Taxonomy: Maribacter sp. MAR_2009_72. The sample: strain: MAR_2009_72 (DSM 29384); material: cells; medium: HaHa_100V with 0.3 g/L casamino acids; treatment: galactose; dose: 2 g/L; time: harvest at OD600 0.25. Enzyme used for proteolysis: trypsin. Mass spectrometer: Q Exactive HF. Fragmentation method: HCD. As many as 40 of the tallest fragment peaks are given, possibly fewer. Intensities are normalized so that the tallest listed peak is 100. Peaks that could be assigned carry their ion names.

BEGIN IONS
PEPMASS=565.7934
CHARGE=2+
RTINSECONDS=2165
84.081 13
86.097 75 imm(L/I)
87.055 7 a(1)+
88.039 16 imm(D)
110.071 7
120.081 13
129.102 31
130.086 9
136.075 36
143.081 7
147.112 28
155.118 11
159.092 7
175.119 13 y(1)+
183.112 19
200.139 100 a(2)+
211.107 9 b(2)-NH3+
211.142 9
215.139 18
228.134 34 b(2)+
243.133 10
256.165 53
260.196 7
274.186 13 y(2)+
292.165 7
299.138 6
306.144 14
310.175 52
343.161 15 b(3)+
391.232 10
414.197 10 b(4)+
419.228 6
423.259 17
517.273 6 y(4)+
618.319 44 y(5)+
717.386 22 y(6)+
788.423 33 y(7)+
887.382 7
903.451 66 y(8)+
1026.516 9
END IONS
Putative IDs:
#1 NLDAVTNEVR (99%)
Modifications: none | Elemental formula: C46H79N15O18 | Matched intensity: 53% | Bonds covered: 7 of 9 | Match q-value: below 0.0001 | Neutral mass: 1129.572 Da